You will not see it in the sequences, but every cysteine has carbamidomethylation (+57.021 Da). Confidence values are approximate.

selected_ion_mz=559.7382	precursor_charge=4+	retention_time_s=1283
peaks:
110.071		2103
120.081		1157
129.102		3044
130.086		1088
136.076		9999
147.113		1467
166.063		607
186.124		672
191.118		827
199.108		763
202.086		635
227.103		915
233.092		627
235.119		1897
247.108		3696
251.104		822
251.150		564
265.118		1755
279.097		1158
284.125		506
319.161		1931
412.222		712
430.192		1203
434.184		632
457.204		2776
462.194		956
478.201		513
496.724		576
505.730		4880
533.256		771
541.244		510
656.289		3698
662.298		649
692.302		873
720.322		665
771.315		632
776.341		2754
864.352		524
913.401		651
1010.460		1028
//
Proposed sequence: EYYDPEGKEDPHNEVDGDK
Conf.: confident
Competing matches: -
Monoisotopic mass: 2234.9240 Da
Error: -0.1 ppm
Matched intensity: 82%
Precursor neutral mass: 2234.924 Da
Residues whose order the peaks leave open: E1-E6, G7-D10, G17-D18
Explained peaks: y1 = 147.113, y3 = 319.161, y4 = 434.184, y5 = 533.256, y6 = 662.298, y7 = 776.341, y8 = 913.401, y8^2+ = 457.204, y9 = 1010.460, y9^2+ = 505.730, y13^2+ = 720.322, y1-H2O = 129.102, y1-NH3 = 130.086, y9-H2O^2+ = 496.724, a2 = 265.118, GK internal = 186.124, PE-CO internal = 199.108, PE internal = 227.103, PH internal = 235.119, YD-CO internal = 251.104, YD internal = 279.097, PEG internal = 284.125, PEGK internal = 412.222, GKED internal = 430.192, PHNE internal = 478.201, PEGKED internal = 656.289, PHNEVD internal = 692.302, imm H = 110.071, imm Y = 136.076

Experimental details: Fragmentation method: HCD. Origin: chemical peptide synthesis.